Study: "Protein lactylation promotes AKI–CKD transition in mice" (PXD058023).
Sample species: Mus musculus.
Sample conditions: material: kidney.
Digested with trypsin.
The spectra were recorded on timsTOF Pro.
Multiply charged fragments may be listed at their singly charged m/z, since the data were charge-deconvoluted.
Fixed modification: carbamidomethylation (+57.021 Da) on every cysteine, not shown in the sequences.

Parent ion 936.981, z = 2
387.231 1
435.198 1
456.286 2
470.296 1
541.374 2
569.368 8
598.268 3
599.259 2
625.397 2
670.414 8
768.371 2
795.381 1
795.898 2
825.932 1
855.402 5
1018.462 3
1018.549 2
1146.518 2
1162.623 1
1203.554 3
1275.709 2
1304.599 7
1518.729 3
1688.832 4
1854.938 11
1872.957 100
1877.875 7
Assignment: LAVAK(+86.04)TGQYSGIYGCAK (0.90)
PTMs: hydroxyisobutyrylation on K5; Theoretical neutral mass: 1871.9451 Da; Intensity explained: 85%; Bond coverage: 12 of 16; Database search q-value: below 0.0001; Protein match: Mitochondrial adenyl nucleotide antiporter SLC25A24 (Slc25a24, Q8BMD8); Taxon: Mus musculus; Precursor neutral mass: 1871.947 Da
Identified fragments: 435.198 y4, 541.374 a5, 569.368 b5, 598.268 y5, 670.414 b6, 768.371 y7, 795.381 y14²⁺, 855.402 y8, 1018.462 y9, 1018.549 b9, 1146.518 y10, 1162.623 b11, 1203.554 y11, 1275.709 b12, 1304.599 y12, 1518.729 y13, 1688.832 y15, 1872.957 parent